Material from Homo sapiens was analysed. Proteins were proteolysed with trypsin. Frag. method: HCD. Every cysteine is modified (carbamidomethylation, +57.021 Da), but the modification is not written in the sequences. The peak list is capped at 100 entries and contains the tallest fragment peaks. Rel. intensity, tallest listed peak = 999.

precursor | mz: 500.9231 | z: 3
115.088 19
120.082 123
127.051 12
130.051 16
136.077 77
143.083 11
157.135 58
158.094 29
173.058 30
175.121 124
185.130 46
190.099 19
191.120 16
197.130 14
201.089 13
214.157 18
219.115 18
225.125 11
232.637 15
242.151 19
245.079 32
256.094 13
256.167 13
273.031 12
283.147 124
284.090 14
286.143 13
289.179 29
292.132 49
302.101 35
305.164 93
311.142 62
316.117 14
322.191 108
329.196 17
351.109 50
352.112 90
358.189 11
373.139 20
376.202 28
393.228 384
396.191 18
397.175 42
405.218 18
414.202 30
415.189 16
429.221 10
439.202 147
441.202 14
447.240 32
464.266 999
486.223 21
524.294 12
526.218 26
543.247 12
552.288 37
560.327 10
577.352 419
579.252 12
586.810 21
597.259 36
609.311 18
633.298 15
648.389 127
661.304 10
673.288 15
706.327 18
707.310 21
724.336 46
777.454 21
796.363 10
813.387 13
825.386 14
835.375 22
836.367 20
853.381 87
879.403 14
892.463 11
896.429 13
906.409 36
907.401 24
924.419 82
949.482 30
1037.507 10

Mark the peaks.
{"y1": 175.121, "y2": 322.191, "y3": 393.228, "y4": 464.266, "y4^2+": 232.637, "y5": 577.352, "y5^2+": 289.179, "y6": 648.389, "y8": 892.463, "y9": 949.482, "b2": 311.142, "b3": 439.202, "b4": 552.288, "b5": 609.311, "b6": 724.336, "b7": 853.381, "b8": 924.419, "b9": 1037.507, "y1-NH3": 158.094, "y2-NH3": 305.164, "y3-NH3": 376.202, "y4-NH3": 447.240, "y5-NH3": 560.327, "y11-H2O^2+": 586.810, "b6-H2O": 706.327, "b6-NH3": 707.310, "b7-H2O": 835.375, "b8-H2O": 906.409, "b8-NH3": 907.401, "a2": 283.147, "a4": 524.294, "a7": 825.386, "a8": 896.429, "int. AA-CO": 115.088, "int. AA": 143.083, "int. AL-CO": 157.135, "int. GD": 173.058, "int. AL": 185.130, "int. AF-CO": 191.120, "int. EA": 201.089, "int. QL-CO": 214.157, "int. AF": 219.115, "int. QL": 242.151, "int. DE": 245.079, "int. ALA": 256.167, "int. GDE-H2O": 284.090, "int. LGD": 286.143, "int. YQ": 292.132, "int. GDE": 302.101, "int. DEA": 316.117, "int. GDEA": 373.139, "int. YQL": 405.218, "int. QLGD": 414.202, "int. LGDE": 415.189, "imm(F)": 120.082, "imm(Y)": 136.077}

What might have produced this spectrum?
  FYQLGDEALAAFR [confident, 99%]

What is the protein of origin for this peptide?
Potassium voltage-gated channel subfamily A member 6 (KCNA6, P17658), residues 123 to 135.

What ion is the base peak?
At m/z 464.266: y4, corresponding to the last 4 residues (AAFR), charge 1+.

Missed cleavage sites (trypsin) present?
Missed cleavages: none.

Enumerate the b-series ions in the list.
b2, b3, b4, b5, b6, b7, b8 and b9.